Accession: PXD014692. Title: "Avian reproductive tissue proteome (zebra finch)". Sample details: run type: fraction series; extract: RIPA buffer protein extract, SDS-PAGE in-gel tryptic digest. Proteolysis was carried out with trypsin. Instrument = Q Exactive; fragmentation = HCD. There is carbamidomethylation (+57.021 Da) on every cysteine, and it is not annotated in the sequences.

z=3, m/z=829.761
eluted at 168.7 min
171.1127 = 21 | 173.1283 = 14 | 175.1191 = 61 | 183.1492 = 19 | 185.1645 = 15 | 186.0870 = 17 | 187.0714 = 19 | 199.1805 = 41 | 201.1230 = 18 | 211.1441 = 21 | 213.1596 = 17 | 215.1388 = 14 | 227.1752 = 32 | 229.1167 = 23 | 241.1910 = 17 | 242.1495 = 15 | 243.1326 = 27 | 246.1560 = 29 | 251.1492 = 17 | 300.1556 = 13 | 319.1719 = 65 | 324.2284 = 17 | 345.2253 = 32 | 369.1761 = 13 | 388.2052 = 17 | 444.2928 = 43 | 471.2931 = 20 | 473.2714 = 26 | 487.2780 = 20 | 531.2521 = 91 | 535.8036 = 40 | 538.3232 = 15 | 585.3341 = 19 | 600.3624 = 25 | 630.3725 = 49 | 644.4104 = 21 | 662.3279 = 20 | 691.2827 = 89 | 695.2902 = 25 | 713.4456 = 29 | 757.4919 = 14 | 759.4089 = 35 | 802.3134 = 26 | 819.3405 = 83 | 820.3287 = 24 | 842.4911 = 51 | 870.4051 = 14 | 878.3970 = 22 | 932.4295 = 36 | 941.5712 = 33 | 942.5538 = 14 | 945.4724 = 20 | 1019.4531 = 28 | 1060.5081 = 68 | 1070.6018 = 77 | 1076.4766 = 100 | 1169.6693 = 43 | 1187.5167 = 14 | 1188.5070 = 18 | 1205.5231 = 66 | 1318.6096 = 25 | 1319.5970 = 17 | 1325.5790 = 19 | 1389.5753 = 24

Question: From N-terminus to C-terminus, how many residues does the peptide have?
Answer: 22 amino acid residues.

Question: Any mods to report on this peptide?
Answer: No, none to report.

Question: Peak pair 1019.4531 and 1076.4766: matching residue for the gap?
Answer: Peak-to-peak difference 57.0235; matches glycine (G), residue mass 57.0215.

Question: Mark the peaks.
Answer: y1 +R = 175.1191; y3 +SG = 319.1719; y5 +PD = 531.2521; y6 +C = 691.2827; y7 +Q = 819.3405; y8 +L = 932.4295; y9 +S = 1019.4531; y10 +G = 1076.4766; y11 +E = 1205.5231; y12 +L = 1318.6096; b2 +LH = 251.1492; b3 +H = 388.2052; b4 +V = 487.2780; b5 +L = 600.3624; b6 +L = 713.4456; b7 +E = 842.4911; b9 +VE = 1070.6018; b9^2 = 535.8036; b10 +V = 1169.6693; b10^2 = 585.3341; y7-17 = 802.3134; y11-18 = 1187.5167; y11-17 = 1188.5070; internal SL-28 = 173.1283; internal VL-28 = 185.1645; internal EG = 187.0714; internal LL-28 = 199.1805; internal SL = 201.1230; internal VL = 213.1596; internal LE-28 = 215.1388; internal LL = 227.1752; internal EV = 229.1167; internal LQ = 242.1495; internal LE = 243.1326; internal LEG = 300.1556

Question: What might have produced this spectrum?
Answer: LHHVLLEVEVLEGSLQCPDSGR 99%